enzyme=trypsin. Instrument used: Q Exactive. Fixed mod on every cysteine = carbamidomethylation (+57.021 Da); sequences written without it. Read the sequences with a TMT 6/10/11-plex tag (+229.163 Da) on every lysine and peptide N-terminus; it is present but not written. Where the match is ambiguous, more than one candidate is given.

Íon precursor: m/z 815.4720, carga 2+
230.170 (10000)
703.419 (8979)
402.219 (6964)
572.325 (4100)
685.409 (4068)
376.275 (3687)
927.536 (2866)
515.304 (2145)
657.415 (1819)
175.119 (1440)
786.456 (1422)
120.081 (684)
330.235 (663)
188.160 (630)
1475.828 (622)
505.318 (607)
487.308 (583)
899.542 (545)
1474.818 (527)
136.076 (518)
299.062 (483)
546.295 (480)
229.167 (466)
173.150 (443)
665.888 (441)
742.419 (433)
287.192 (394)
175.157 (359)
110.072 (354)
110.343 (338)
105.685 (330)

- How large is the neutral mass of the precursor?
  Neutral mass = 2 × (m/z − 1.00728) = 1628.929 Da.

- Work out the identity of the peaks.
  y1: 376.28
y2: 505.32
y4: 703.42
b1: 287.19
b2: 402.22
b3: 515.30
b4: 572.33
b5: 685.41
b7: 927.54
a3: 487.31
a5: 657.42
a7: 899.54
cleaved tag: 230.17

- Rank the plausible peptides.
  GDLGIEIPTEK (99%)

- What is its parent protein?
  Pyruvate kinase (pkmb, A0A8M2BA79), residues 350 to 360; the same sequence is also encoded elsewhere (other genes: 1).